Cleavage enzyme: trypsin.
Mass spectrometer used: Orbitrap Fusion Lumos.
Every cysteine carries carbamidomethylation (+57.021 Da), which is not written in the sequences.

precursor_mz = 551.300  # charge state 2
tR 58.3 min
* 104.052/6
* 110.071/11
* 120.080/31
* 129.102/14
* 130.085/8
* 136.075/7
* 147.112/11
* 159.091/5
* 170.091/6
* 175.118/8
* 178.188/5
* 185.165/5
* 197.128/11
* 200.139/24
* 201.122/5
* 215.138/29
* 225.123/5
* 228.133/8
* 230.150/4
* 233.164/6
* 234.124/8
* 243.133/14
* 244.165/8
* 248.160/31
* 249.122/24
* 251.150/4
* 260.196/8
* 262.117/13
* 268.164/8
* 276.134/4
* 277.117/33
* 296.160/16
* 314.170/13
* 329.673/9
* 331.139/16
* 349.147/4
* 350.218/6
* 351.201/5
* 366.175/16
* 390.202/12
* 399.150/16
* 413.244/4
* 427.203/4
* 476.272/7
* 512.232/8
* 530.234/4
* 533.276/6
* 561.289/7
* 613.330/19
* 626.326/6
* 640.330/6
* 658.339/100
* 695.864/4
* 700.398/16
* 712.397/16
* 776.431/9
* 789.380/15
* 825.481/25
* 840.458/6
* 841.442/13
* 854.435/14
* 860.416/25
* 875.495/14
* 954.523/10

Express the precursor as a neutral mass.
The calculation (m/z − 1.00728) × 2 returns 1100.585 Da.

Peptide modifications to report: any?
None.

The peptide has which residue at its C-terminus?
The residue is lysine (K).

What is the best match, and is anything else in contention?
#1 FELVHIDTK - near certain, 99%

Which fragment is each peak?
110.07 = imm(H), 120.08 = imm(F), 129.10 = y1-H2O, 130.09 = y1-NH3, 147.11 = y1, 230.15 = y2-H2O, 248.16 = y2, 249.12 = a2, 277.12 = b2, 350.22 = int. LVH, 366.18 = int. HID, 390.20 = b3, 413.24 = y7 2+, 476.27 = y4, 613.33 = y5, 626.33 = b5, 712.40 = y6, 825.48 = y7, 854.44 = b7, 954.52 = y8
Likely interfering peptide: ELAMPGEDLK (2+, m/z 551.77): 243.13 = b2, 260.20 = y2, 314.17 = b3, 561.29 = y5, 658.34 = y6, 789.38 = y7, 860.42 = y8